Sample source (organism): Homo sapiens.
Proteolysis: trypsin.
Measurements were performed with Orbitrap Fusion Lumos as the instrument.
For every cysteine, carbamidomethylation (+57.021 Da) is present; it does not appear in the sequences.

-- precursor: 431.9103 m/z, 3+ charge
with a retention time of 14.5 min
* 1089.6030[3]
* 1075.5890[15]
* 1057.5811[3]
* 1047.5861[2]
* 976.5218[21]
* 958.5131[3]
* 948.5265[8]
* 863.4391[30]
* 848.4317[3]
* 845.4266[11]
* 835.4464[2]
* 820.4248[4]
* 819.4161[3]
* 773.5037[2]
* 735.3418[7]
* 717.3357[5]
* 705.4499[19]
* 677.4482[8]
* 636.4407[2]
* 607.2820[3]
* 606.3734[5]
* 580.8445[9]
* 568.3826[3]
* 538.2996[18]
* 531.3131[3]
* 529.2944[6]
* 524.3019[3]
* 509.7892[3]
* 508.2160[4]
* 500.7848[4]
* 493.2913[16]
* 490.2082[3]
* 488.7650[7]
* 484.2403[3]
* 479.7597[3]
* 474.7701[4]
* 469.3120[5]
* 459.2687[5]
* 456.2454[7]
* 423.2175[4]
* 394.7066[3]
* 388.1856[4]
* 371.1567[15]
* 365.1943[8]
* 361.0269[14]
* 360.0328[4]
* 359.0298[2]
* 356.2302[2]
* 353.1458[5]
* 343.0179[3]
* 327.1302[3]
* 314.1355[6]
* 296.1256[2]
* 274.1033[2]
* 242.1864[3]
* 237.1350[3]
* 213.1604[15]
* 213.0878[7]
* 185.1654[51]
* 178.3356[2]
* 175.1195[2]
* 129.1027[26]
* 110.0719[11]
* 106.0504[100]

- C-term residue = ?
  S (serine).

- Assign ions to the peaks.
  106.0504 -> y_1 +S, 213.1604 -> b_2 +VL, 469.3120 -> b_4 +KQ, 568.3826 -> b_5 +V, 705.4499 -> b_6 +H, 459.2687 -> b_8 2+ +PD, 509.7892 -> b_9 2+ +T, 1075.5890 -> b_10 +G, 538.2996 -> b_10 2+, 500.7848 -> b_9-H2O 2+, 1057.5811 -> b_10-H2O, 529.2944 -> b_10-H2O 2+, 185.1654 -> a_2, 677.4482 -> a_6, 213.0878 -> internal-PD, 237.1350 -> internal-VH, 242.1864 -> internal-LK, 274.1033 -> internal-DTG, 296.1256 -> internal-PDT-H2O, 314.1355 -> internal-PDT, 356.2302 -> internal-KQV, 365.1943 -> internal-QVH, 371.1567 -> internal-PDTG, 484.2403 -> internal-PDTGI, 493.2913 -> internal-KQVH, 110.0719 -> H immonium

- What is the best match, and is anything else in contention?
  VLKQVHPDTGIS (prob. 0.99)

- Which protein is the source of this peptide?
  Histone H2B type 3-B (H2BC26, Q8N257), residues 45 to 56; the same sequence is also encoded elsewhere (other genes: 14).

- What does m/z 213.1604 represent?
  The ion b_2 gives the peak at m/z 213.1604; it corresponds to the first 2 residues (VL), charge 1+.